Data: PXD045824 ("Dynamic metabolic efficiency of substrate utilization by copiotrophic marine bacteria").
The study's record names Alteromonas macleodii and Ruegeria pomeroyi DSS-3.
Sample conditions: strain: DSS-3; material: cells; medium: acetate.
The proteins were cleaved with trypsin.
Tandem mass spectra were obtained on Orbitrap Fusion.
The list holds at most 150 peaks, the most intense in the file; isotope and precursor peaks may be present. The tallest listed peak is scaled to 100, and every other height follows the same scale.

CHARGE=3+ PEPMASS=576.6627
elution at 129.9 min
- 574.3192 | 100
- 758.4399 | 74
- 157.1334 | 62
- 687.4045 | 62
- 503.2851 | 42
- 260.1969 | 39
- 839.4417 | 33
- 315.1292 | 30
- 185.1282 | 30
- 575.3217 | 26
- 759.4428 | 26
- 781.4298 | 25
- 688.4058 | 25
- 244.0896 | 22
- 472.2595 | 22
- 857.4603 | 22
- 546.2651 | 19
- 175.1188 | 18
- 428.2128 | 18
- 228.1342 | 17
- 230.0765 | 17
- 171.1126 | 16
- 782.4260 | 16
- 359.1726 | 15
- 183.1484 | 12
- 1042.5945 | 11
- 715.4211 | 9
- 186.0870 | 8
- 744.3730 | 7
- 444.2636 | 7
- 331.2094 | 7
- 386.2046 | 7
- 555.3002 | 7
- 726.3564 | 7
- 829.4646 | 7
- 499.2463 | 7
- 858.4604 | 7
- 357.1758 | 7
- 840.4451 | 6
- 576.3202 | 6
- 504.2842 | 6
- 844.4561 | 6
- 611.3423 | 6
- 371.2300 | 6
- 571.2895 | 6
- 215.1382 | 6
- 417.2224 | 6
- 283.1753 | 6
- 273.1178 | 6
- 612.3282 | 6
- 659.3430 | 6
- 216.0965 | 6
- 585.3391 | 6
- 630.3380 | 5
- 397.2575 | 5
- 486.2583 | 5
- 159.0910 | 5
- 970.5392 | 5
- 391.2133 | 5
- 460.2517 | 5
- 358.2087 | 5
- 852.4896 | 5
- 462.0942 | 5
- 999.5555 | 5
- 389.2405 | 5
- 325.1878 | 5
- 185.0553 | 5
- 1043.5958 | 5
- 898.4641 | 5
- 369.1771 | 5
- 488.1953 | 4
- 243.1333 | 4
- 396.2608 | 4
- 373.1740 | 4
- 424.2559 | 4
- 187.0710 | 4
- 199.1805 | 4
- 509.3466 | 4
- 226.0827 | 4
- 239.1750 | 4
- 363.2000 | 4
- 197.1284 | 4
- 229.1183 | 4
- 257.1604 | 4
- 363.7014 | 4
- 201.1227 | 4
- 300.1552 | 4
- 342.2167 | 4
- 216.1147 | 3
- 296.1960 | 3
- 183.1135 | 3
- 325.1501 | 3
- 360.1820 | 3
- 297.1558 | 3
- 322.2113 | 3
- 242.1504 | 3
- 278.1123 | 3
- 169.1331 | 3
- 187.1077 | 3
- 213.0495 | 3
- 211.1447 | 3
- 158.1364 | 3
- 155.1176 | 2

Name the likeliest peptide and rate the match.
IGLGMLTGGGLALANELK, 0.99

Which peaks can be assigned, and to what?
260.1969	y2
389.2405	y3
503.2851	y4
574.3192	y5
687.4045	y6
758.4399	y7
1042.5945	y11
171.1126	b2
472.2595	b5
585.3391	b6
857.4603	b10
970.5392	b11
371.2300	y3-18
486.2583	y4-17
839.4417	b10-18
444.2636	a5
829.4646	a10
157.1334	internal LA-28
185.1282	internal LA
186.0870	internal AN
197.1284	internal LT-18
215.1382	internal LT
216.0965	internal TGG
228.1342	internal GLG
242.1504	internal GLA
243.1333	internal EL
273.1178	internal TGGG
315.1292	internal ANE
357.1758	internal NEL
359.1726	internal GLGM
428.2128	internal LANE
158.1364	internal LA-28 M+1
504.2842	y4 M+1
575.3217	y5 M+1
576.3202	y5 M+2
688.4058	y6 M+1
759.4428	y7 M+1
840.4451	b10-18 M+1
858.4604	b10 M+1
1043.5958	y11 M+1

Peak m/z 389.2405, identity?
Assignment for m/z 389.2405: y3, i.e. the last 3 residues (ELK), charge 1+.